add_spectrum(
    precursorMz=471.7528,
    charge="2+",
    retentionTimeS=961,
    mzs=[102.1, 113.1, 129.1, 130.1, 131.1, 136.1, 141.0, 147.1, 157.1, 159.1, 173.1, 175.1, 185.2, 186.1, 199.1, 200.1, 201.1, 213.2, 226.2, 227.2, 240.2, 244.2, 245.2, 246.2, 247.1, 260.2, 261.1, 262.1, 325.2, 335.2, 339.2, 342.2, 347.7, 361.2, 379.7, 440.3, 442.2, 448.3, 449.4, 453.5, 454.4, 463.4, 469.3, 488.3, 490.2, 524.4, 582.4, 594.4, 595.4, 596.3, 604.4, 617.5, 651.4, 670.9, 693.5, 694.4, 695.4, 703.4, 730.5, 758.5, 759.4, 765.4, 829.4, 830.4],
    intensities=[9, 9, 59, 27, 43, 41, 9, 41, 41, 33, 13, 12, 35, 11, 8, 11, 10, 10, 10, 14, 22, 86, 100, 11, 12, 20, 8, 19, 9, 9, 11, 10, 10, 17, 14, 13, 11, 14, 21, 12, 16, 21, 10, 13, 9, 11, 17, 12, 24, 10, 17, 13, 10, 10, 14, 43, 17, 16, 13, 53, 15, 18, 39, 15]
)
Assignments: y(1)+ +K at 147.1, y(2)+ +I at 260.2, y(3)+ +T at 361.2, y(4)+ +S at 448.3, y(5)+ +M(ox) at 595.4, y(6)+ +Y at 758.5, y(6)++ at 379.7, y(7)+ +A at 829.4, b(2)+ +LA at 185.2, y(1)-H2O+ at 129.1, a(2)+ at 157.1, Y immonium at 136.1, y(5)+ isotope at 596.3, y(6)+ isotope at 759.4, y(7)+ isotope at 830.4
Assignment: LAYM(ox)STIK (0.99)
Modifications: oxidation on M4 | Elemental formula: C42H71N9O13S | Precursor error: +2.0 ppm | Bonds covered: 7 of 7 | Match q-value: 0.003 | Residues whose order the peaks leave open: none

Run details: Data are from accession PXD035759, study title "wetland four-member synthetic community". Sample details: organism: Ruminiclostridium cellulolyticum + Desulfovibrio vulgaris + Methanospirillum hungatei + Methanosaeta concilii; strain: H10 + Hildenborough + JF-1 + GP6; material: cells (quad-culture cell pellet); medium: modified VM medium with 10 g/L cellulose. The sample was digested using trypsin. Measured on LTQ Orbitrap Elite (HCD). The fragment scans are low resolution (about ±0.5 m/z).